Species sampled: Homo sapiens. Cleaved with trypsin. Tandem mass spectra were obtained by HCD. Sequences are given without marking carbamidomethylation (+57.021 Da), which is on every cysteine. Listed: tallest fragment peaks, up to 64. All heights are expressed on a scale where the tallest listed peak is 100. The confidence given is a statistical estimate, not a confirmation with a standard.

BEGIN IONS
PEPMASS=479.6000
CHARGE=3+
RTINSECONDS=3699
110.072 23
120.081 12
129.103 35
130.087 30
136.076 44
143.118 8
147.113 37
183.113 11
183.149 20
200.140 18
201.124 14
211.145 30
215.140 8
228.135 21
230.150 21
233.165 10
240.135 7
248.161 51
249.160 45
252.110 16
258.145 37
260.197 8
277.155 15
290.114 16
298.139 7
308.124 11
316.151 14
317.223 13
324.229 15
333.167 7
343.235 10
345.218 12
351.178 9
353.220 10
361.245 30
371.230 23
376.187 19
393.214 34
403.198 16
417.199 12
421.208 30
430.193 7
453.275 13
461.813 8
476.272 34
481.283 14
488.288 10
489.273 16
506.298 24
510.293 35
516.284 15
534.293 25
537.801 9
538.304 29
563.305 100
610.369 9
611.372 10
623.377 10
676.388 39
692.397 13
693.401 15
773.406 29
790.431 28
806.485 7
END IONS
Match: IYSGILNLSDITK
Est. probability: 90%
Modifications: none
Chemical formula: C65H109N15O21
Share of listed intensity explained: 69%
Cleavages seen: 10 of 12
Protein match: Plasma kallikrein (KLKB1, P03952)
Residues: 447-459
Species: Homo sapiens
Measured neutral mass: 1435.778 Da
Assignments:
563.305 → y5
248.161 → y2
249.160 → a2
136.076 → imm Y
676.388 → y6
147.113 → y1
258.145 → internal-SGI
129.103 → y1-18
476.272 → y4
393.214 → a4
130.087 → y1-17
361.245 → y3
421.208 → b4
773.406 → y7-17
790.431 → y7
534.293 → b5
506.298 → a5
371.230 → internal-SGIL
228.135 → internal-LN
230.150 → y2-18
200.140 → internal-LN-28
290.114 → internal-YSG-18
403.198 → b4-18
277.155 → b2
516.284 → b5-18
201.124 → internal-LS
316.151 → internal-LSD
417.199 → internal-SDIT
183.113 → internal-LS-18
308.124 → internal-YSG
343.235 → y3-18
215.140 → internal-IT
240.135 → internal-SGI-18
298.139 → internal-LSD-18
430.193 → internal-NLSD